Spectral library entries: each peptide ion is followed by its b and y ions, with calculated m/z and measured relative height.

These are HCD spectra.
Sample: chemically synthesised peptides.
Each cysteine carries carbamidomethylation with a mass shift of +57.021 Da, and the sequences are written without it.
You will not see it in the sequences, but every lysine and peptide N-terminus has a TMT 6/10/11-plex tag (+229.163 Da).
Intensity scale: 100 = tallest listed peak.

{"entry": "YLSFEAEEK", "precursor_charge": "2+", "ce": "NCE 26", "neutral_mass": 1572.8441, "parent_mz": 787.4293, "mz": [376.28, 393.23, 505.32, 506.32, 593.35, 634.36, 705.40, 740.42, 834.44, 869.46, 940.50, 981.51, 1068.54, 1069.54, 1181.63, 1198.58], "intensity": [71, 92, 59, 100, 40, 29, 66, 31, 39, 65, 25, 40, 91, 84, 80, 48], "ion": ["y1", "b1", "y2", "b2", "b3", "y3", "y4", "b4", "y5", "b5", "b6", "y6", "y7", "b7", "y8", "b8"]}

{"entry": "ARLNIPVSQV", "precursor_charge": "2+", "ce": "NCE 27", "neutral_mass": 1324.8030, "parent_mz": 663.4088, "mz": [246.14, 301.21, 333.18, 399.26, 447.79, 457.31, 497.32, 529.30, 540.84, 570.39, 604.87, 684.44, 797.52, 993.64, 1025.61, 1080.67], "intensity": [9, 1, 18, 10, 11, 2, 28, 37, 23, 1, 100, 5, 27, 15, 1, 9], "ion": ["y2", "b1", "y3", "b5^2+", "b6^2+", "b2", "b7^2+", "y5", "b8^2+", "b3", "b9^2+", "b4", "b5", "b7", "y9", "b8"]}

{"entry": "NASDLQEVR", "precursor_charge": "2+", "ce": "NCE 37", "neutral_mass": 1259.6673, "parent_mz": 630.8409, "mz": [175.12, 274.19, 344.21, 403.23, 415.25, 502.28, 531.29, 617.31, 644.37, 730.39, 759.40, 846.43, 858.45, 917.47, 987.49, 1086.56], "intensity": [47, 74, 22, 3, 12, 9, 4, 100, 70, 30, 4, 10, 27, 14, 39, 10], "ion": ["y1", "y2", "b1", "y3", "b2", "b3", "y4", "b4", "y5", "b5", "y6", "y7", "b6", "y8", "b7", "b8"]}

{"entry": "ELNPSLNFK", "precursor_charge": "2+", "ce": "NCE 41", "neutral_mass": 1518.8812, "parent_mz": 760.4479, "mz": [359.21, 376.28, 467.78, 472.30, 523.34, 586.34, 637.39, 683.39, 750.47, 770.42, 837.50, 883.51, 934.56, 997.55, 1048.60, 1144.62, 1161.68], "intensity": [100, 35, 1, 52, 31, 77, 33, 7, 17, 20, 15, 9, 56, 12, 12, 5, 10], "ion": ["b1", "y1", "y6^2+", "b2", "y2", "b3", "y3", "b4", "y4", "b5", "y5", "b6", "y6", "b7", "y7", "b8", "y8"]}

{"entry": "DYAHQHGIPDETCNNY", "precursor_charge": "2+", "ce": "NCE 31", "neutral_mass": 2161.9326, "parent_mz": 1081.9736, "mz": [296.12, 345.20, 410.17, 508.26, 570.20, 576.29, 579.30, 624.82, 671.25, 682.33, 716.36, 746.85, 797.38, 800.29, 844.42, 877.39, 934.42, 981.47, 991.44, 1012.37, 1038.50, 1125.45, 1151.58, 1182.47, 1319.53, 1363.66, 1492.70], "intensity": [3, 26, 5, 13, 8, 40, 29, 3, 6, 30, 40, 21, 8, 2, 56, 6, 21, 34, 26, 71, 60, 3, 100, 4, 7, 9, 2], "ion": ["y2", "b1", "y3", "b2", "y4", "b8^2+", "b3", "b9^2+", "y5", "b10^2+", "b4", "b11^2+", "b12^2+", "y6", "b5", "b13^2+", "b14^2+", "b6", "b15^2+", "y8", "b7", "y9", "b8", "y10", "y11", "b10", "b11"]}

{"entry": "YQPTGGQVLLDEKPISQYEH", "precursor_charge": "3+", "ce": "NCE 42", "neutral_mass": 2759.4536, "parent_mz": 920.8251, "mz": [156.08, 285.12, 393.23, 448.18, 521.29, 618.34, 663.27, 719.39, 776.41, 833.44, 873.41, 944.53, 961.49, 1060.56, 1173.65, 1401.76], "intensity": [100, 9, 45, 6, 62, 2, 2, 11, 6, 10, 2, 3, 20, 7, 3, 2], "ion": ["y1", "y2", "b1", "y3", "b2", "b3", "y5", "b4", "b5", "b6", "y7", "b13^2+", "b7", "b8", "b9", "b11"]}

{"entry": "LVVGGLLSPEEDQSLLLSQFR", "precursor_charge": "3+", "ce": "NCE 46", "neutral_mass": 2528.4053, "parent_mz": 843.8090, "mz": [175.12, 322.19, 343.25, 442.32, 450.25, 537.28, 541.39, 598.41, 650.36, 655.43, 763.45, 768.52, 876.53, 881.60, 963.56, 968.63, 1091.62, 1206.65, 1335.69, 1464.73], "intensity": [31, 10, 60, 60, 8, 24, 29, 28, 19, 100, 13, 67, 8, 18, 14, 11, 6, 5, 3, 2], "ion": ["y1", "y2", "b1", "b2", "y3", "y4", "b3", "b4", "y5", "b5", "y6", "b6", "y7", "b7", "y8", "b8", "y9", "y10", "y11", "y12"]}

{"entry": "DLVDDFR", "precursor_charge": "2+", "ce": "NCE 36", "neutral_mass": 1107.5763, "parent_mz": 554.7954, "mz": [175.12, 322.19, 345.20, 437.21, 458.28, 557.35, 672.38, 764.39, 787.40, 934.47], "intensity": [11, 100, 12, 9, 10, 7, 18, 6, 52, 2], "ion": ["y1", "y2", "b1", "y3", "b2", "b3", "b4", "y6", "b5", "b6"]}

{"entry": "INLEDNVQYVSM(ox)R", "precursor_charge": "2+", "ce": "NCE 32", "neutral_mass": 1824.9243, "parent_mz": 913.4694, "mz": [175.12, 322.15, 343.25, 409.19, 457.30, 508.25, 570.38, 685.32, 699.42, 799.38, 814.45, 898.45, 928.49, 1012.49, 1027.56, 1155.62, 1256.56, 1318.68, 1369.64, 1417.75, 1483.68, 1504.78, 1651.82], "intensity": [38, 2, 78, 8, 46, 4, 28, 2, 39, 5, 100, 5, 44, 21, 43, 45, 7, 26, 3, 21, 16, 8, 4], "ion": ["y1", "y2", "b1", "y3", "b2", "y4", "b3", "y11^2+", "b4", "y6", "b5", "y7", "b6", "y8", "b7", "b8", "y10", "b9", "y11", "b10", "y12", "b11", "b12"]}

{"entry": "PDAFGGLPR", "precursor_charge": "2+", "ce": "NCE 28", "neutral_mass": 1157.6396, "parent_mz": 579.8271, "mz": [175.12, 272.17, 442.25, 499.30, 513.29, 646.37, 660.36, 717.40, 774.40, 832.43, 887.48, 984.54], "intensity": [16, 16, 100, 8, 10, 10, 8, 78, 21, 9, 56, 7], "ion": ["y1", "y2", "b2", "y5", "b3", "y6", "b4", "y7", "b6", "y8", "b7", "b8"]}